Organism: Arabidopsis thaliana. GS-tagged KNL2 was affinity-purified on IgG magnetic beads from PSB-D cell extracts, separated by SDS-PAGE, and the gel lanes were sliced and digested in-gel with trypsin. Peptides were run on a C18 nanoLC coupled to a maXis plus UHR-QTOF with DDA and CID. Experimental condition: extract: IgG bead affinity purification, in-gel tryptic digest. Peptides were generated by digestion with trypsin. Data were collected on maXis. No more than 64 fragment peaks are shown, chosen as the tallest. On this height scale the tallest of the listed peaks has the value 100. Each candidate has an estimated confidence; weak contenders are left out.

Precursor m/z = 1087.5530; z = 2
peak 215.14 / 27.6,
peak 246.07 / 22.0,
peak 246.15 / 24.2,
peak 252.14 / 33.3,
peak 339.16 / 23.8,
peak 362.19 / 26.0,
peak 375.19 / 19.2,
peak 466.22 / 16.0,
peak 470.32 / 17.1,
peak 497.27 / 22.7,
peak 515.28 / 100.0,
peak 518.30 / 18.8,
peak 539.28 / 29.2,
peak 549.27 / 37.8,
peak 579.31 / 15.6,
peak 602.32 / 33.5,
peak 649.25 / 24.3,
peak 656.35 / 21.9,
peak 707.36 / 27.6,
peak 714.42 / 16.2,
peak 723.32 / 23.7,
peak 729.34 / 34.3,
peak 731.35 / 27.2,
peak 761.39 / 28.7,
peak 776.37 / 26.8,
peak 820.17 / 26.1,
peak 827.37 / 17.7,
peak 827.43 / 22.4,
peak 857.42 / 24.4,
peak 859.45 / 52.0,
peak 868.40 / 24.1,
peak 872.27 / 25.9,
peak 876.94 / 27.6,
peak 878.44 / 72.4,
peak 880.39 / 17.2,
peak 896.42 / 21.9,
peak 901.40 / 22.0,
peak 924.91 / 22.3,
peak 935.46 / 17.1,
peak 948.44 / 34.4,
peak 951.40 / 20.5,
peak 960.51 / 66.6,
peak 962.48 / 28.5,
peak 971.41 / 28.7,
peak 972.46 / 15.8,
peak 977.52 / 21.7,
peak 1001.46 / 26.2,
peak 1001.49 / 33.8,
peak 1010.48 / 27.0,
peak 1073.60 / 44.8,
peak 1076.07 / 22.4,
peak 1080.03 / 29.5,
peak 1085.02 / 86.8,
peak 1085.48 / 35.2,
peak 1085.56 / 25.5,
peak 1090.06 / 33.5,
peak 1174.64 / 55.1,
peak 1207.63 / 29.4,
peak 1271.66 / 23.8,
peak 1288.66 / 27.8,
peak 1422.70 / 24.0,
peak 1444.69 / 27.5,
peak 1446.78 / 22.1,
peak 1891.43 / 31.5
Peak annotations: [(859.45, "y8"), (960.51, "y9"), (1073.60, "y10"), (1174.64, "y11"), (729.34, "b6"), (901.40, "b8"), (579.31, "y11-NH3²⁺")]
Candidate: [Delta:H(2)C(2)]-M[Oxidation]LVDDIGDVTITNDGATILR
Probability correct: 0.35
Neutral mass: 2173.091 Da